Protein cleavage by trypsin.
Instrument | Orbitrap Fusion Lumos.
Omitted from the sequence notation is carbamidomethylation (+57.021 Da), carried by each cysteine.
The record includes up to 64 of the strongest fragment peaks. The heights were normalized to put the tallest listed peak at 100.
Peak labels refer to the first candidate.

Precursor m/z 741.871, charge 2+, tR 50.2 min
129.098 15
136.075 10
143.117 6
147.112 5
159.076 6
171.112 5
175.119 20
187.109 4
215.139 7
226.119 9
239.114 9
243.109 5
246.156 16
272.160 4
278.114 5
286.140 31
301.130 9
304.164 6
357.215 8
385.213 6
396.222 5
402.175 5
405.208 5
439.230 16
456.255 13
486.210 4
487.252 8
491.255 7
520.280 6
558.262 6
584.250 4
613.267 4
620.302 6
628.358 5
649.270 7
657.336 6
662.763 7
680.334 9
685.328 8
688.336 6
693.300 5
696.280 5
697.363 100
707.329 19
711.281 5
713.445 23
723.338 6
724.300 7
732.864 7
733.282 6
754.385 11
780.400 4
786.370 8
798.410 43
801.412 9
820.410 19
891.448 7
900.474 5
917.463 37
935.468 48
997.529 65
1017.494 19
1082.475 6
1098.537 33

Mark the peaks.
697.363 → y7
935.468 → y9
798.410 → y8
917.463 → y9-H2O
1098.537 → y10
286.140 → b3
175.119 → y1
439.230 → y4-NH3
456.255 → y4
136.075 → imm(Y)
301.130 → int YH
239.114 → int HT
680.334 → y7-NH3
685.328 → b6
786.370 → b7
357.215 → a4
732.864 → parent-H2O^2+
385.213 → b4
657.336 → a6
143.117 → a2
171.112 → b2
402.175 → int YHT
780.400 → y8-H2O

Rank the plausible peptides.
GIDVYHTPGSPPSR (very strong, 99%)